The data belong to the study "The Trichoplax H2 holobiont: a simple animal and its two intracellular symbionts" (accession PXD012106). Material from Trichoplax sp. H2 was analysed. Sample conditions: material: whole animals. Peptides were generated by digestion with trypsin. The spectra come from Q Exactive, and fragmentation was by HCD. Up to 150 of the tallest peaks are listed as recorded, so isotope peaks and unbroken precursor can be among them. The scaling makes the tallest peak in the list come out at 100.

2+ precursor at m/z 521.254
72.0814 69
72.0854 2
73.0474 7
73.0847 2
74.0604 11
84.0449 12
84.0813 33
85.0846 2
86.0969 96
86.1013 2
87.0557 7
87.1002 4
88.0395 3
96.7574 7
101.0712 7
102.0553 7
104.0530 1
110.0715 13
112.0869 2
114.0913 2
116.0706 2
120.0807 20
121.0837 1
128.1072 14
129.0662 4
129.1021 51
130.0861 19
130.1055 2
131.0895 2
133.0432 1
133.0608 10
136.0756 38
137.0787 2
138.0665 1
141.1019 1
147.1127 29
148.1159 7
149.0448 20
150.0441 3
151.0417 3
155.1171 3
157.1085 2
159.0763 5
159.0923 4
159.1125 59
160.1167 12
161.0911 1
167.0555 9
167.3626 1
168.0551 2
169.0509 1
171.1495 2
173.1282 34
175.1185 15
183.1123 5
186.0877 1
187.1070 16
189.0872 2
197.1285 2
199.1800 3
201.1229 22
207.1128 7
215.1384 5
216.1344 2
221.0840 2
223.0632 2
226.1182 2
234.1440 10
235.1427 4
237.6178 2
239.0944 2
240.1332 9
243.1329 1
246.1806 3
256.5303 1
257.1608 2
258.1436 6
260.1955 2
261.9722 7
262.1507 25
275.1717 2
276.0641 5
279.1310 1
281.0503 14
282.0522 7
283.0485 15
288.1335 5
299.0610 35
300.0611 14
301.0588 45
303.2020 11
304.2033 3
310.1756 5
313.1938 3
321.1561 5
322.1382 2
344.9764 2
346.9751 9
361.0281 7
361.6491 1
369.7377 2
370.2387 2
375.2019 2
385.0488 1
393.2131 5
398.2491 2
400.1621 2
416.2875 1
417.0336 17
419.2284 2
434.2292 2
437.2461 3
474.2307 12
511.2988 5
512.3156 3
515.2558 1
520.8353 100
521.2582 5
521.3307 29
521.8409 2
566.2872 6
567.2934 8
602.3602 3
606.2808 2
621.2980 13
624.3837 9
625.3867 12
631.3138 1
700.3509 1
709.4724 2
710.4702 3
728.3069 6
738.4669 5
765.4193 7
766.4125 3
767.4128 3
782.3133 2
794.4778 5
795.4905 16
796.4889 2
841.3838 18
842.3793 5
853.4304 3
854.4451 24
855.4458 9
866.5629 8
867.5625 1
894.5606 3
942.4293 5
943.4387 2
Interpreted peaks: imm V = 72.0814 | imm V isotope = 73.0847 | imm T = 74.0604 | imm D = 88.0395 | imm R-NH3 = 112.0869 | imm F = 120.0807 | imm F isotope = 121.0837 | imm Y = 136.0756 | imm Y isotope = 137.0787 | y1-H2O = 157.1085 | a2 = 173.1282 | y1 = 175.1185 | b2-H2O = 183.1123 | b2 = 201.1229 | y4++ = 237.6178 | b3-H2O = 240.1332 | b3 = 258.1436 | y2 = 262.1507 | internal TGY = 322.1382 | y4 = 474.2307 | y5 = 621.2980 | y7 = 841.3838 | y8 = 942.4293 | y8 isotope = 943.4387
Possible identities:
1) VTGYFPDSR	0.99
Modified residues: none; Monoisotopic mass: 1040.4927 Da